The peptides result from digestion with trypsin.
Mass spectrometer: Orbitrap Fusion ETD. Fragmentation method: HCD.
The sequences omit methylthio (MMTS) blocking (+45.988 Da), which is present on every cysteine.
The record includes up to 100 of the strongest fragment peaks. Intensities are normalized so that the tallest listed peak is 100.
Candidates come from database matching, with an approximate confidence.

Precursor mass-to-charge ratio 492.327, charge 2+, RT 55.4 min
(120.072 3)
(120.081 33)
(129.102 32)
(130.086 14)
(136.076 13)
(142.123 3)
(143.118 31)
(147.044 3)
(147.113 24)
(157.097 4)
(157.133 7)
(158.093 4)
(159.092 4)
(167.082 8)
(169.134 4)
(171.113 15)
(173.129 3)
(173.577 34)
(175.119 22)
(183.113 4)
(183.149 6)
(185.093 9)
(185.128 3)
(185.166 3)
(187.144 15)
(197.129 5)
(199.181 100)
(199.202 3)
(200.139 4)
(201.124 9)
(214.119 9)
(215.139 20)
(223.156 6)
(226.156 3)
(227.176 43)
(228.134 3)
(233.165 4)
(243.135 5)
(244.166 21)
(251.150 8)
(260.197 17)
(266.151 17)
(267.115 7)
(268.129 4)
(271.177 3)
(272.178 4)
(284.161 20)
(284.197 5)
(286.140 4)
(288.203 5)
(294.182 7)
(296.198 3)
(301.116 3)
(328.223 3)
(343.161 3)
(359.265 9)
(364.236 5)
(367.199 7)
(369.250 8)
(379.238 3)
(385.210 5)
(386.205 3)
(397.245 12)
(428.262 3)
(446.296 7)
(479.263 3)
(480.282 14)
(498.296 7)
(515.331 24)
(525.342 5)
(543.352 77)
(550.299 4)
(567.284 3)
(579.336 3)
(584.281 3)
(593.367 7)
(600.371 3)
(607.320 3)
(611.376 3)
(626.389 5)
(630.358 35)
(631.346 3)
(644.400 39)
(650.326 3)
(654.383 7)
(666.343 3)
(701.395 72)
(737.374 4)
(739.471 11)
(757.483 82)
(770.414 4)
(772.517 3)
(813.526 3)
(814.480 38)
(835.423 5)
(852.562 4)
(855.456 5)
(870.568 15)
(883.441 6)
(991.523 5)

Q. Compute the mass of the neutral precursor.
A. (m/z − 1.00728) × 2 = 982.639 Da.

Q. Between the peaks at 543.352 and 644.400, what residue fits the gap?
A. The residue matching the gap of 101.048 is threonine (T), residue mass 101.048.

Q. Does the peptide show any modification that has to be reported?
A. No, none.

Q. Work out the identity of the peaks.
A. 147.113 (y1), 260.197 (y2), 359.265 (y3), 446.296 (y4), 543.352 (y5), 272.178 (y5^2), 644.400 (y6), 757.483 (y7), 870.568 (y8), 227.176 (b2), 129.102 (y1-H2O), 130.086 (y1-NH3), 215.139 (y4-NH3^2), 525.342 (y5-H2O), 626.389 (y6-H2O), 739.471 (y7-H2O), 852.562 (y8-H2O), 199.181 (a2), 266.151 (internal-PSV-H2O), 268.129 (internal-TPS-H2O), 284.161 (internal-PSV), 286.140 (internal-TPS), 328.223 (internal-LLT), 385.210 (internal-TPSV), 397.245 (internal-PSVL)

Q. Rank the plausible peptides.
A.
1. LLLTPSVLK - 0.99

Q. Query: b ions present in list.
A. b2.